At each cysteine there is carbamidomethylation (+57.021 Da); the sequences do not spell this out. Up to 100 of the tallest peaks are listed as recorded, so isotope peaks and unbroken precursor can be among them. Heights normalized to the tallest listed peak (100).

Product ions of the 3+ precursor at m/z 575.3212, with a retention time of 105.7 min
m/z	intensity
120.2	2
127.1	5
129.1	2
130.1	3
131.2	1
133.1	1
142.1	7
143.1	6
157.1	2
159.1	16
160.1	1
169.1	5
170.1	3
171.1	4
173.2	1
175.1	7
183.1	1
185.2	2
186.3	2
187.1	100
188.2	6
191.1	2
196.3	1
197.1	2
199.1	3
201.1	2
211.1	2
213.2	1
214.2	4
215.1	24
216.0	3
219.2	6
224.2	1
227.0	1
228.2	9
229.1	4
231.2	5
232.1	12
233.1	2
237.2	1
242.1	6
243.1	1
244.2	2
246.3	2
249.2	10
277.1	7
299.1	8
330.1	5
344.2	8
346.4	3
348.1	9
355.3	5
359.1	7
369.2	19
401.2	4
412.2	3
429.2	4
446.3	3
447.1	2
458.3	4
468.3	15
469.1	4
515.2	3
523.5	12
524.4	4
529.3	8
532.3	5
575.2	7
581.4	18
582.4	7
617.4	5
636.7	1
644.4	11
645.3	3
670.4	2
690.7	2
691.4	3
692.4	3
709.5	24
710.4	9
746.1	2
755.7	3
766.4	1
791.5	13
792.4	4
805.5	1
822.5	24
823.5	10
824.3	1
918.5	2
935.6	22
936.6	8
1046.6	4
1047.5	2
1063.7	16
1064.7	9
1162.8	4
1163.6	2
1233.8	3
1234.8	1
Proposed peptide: DVEFAVQLLQLVHGR
ID confidence: 99%
PTMs: none | Chemical formula: C78H126N22O22 | Theoretical neutral mass: 1722.9417 Da | Error: +0.0 ppm | Intensity explained: 57% | Cleavages seen: 13 of 14 | Protein match: Bifunctional glutamine synthetase adenylyltransferase/adenylyl-removing enzyme (glnE, A0R082) | Protein's organism: Mycolicibacterium smegmatis | Precursor neutral mass: 1722.942 Da
Assignments: 120.2 (immonium F), 175.1 (y1), 185.2 (y3^2), 187.1 (a2), 197.1 (b2-H2O), 214.2 (y2-H2O), 215.1 (b2), 232.1 (y2), 344.2 (b3), 369.2 (y3), 468.3 (y4), 469.1 (y4 M+1), 532.3 (y9^2), 581.4 (y5), 582.4 (y5 M+1), 617.4 (y11^2), 709.5 (y6), 710.4 (y6 M+1), 822.5 (y7), 823.5 (y7 M+1), 935.6 (y8), 936.6 (y8 M+1), 1046.6 (y9-NH3), 1047.5 (y9-NH3 M+1), 1063.7 (y9), 1064.7 (y9 M+1), 1162.8 (y10), 1163.6 (y10 M+1), 1233.8 (y11), 1234.8 (y11 M+1)

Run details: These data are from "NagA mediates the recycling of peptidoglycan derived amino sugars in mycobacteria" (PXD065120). organism=Mycolicibacterium smegmatis. The sample: material: whole cells; medium: Middlebrook 7H9; time: mid-exponential phase (OD600 0.8); genotype: nagA deletion mutant. Protease: trypsin. For these measurements the instrument was Orbitrap Fusion. Fragments were measured at unit resolution, so match them within 0.5 m/z.